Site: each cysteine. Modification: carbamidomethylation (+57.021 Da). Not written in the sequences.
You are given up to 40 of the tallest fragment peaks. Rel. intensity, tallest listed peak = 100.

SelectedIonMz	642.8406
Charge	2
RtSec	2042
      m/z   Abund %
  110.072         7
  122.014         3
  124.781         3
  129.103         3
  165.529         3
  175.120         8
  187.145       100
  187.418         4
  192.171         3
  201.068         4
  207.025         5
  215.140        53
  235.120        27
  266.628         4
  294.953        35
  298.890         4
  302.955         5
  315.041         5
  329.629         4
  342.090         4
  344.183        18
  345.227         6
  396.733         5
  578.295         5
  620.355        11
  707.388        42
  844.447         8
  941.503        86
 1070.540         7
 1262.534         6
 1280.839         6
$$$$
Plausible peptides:
#1 TIEPHSFQGLR	near certain
Monoisotopic mass: 1283.6622 Da
Error: +3.4 ppm
Source protein: Leucine-rich repeat and immunoglobulin-like domain-containing nogo receptor-interacting protein 2 (LINGO2, Q7L985)
Observed mass: 1283.667 Da
Annotation:
y1 175.120
y3 345.227
y5 620.355
y6 707.388
y7 844.447
y8 941.503
y9 1070.540
b2 215.140
b3 344.183
b5 578.295
a2 187.145
internal PH 235.120
imm H 110.072

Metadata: The specimen is from Homo sapiens. Digested with trypsin. Fragmentation mode: HCD.